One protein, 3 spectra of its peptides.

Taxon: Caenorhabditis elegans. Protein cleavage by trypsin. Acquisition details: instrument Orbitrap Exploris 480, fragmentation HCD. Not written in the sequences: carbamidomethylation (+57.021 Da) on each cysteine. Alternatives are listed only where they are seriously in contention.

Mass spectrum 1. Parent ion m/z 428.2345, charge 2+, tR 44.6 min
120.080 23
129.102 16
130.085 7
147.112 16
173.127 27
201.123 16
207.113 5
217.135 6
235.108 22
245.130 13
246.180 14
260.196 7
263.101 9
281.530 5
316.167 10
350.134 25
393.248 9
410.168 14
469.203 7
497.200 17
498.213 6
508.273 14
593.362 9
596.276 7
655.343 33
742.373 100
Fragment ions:
- immonium F, 120.080
- y1-H2O, 129.102
- y1-NH3, 130.085
- y1, 147.112
- a2, 173.127
- b2, 201.123
- int SF-CO, 207.113
- int SF, 235.108
- y2, 246.180
- int FD, 263.101
- int SFD, 350.134
- y3, 393.248
- int FDF, 410.168
- int SFDF, 497.200
- y4, 508.273
- y5, 655.343
- y6, 742.373
Sequence: ISFDFVK - 99%

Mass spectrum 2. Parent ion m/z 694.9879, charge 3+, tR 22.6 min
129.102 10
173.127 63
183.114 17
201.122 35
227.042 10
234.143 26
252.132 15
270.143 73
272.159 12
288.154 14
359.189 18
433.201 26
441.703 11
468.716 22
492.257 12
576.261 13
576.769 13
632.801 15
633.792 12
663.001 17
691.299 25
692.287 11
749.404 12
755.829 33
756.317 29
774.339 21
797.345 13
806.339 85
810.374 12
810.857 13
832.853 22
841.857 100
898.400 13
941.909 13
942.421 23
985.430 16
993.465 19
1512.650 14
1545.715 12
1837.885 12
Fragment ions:
- a2, 173.127
- b2-H2O, 183.114
- b2, 201.122
- b3-H2O, 270.143
- int SLA, 272.159
- b3, 288.154
- int SSLA, 359.189
- y4, 492.257
- y10(2+), 576.261
- y11(2+), 633.792
- y12(2+), 691.299
- y6, 749.404
- y13(2+), 755.829
- y14-CH4SO(2+), 774.339
- y14-H2O(2+), 797.345
- y14(2+), 806.339
- y15-H2O(2+), 832.853
- y15(2+), 841.857
- y16(2+), 898.400
- y17(2+), 941.909
- y18(2+), 985.430
- y8, 993.465
Sequence: LSSLATEDDSADEEKAM[+15.9949]VR - 99%

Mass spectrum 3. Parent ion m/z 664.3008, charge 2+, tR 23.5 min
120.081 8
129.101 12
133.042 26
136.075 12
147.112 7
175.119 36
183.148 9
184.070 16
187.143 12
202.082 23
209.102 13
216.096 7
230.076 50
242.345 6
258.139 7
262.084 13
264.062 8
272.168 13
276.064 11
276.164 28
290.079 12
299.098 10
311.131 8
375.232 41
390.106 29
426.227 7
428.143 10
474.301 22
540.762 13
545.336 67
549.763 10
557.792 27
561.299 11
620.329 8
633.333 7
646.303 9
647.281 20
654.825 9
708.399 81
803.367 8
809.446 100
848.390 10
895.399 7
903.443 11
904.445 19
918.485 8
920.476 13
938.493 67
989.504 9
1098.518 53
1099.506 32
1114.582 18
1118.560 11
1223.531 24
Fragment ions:
- immonium C(cam), 133.042
- immonium Y, 136.075
- y1, 175.119
- a2, 202.082
- b2, 230.076
- int CE-CO, 262.084
- int DC, 276.064
- y2, 276.164
- int CE, 290.079
- y3, 375.232
- b3, 390.106
- y4, 474.301
- y9-H2O(2+), 540.762
- y5, 545.336
- y9(2+), 549.763
- y6, 708.399
- y7, 809.446
- y8-H2O, 920.476
- y8, 938.493
- y9, 1098.518
Sequence: NDCETYAVVTR - 99%

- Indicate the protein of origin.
  RRM domain-containing protein (melo-1, Q9U202).

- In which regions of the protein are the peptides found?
  ISFDFVK (77-83), LSSLATEDDSADEEKAMVR (526-544), NDCETYAVVTR (572-582).

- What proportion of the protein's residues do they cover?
  The peptides include 37 of the 625 residues of the protein (6%).